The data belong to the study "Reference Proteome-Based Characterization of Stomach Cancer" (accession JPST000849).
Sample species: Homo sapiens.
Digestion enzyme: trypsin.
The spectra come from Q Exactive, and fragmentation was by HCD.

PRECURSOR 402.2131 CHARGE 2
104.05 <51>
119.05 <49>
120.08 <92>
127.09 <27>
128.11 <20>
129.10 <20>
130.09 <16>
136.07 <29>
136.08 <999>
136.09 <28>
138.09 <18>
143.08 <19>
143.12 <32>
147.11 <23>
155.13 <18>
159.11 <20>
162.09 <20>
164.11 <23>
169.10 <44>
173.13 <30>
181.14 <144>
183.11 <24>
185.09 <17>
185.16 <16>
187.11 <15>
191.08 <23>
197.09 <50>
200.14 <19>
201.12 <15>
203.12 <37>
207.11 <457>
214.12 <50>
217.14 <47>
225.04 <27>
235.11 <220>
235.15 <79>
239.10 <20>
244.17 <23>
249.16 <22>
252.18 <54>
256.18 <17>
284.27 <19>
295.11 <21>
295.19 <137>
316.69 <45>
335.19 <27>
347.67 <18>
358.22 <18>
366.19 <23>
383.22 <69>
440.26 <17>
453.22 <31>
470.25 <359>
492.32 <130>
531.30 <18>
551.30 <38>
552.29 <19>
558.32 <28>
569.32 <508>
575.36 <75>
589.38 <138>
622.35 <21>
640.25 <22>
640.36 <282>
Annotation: [(181.14, "y1 +R(+6.02)"), (252.18, "y2 +A"), (383.22, "y3 +M"), (470.25, "y4 +S"), (569.32, "y5 +V"), (640.36, "y6 +A"), (235.11, "b2 +YA"), (164.11, "y1-NH3"), (235.15, "y2-NH3"), (366.19, "y3-NH3"), (453.22, "y4-NH3"), (551.30, "y5-H2O"), (552.29, "y5-NH3"), (622.35, "y6-H2O"), (207.11, "a2"), (159.11, "VS-CO internal"), (169.10, "VS-H2O internal"), (187.11, "VS internal"), (104.05, "imm(M)"), (136.08, "imm(Y)")]
Peptide call: YAVSMAR(+6.02) (confidence 99%)
Molecular formula: C28[13C]6H56N10O10S
Matched intensity: 69%
Backbone bonds with an ion: 6 of 6
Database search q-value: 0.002
From protein: Plastin-3 (PLS3, P13797)
Protein positions: 588-594
Measured neutral mass: 802.412 Da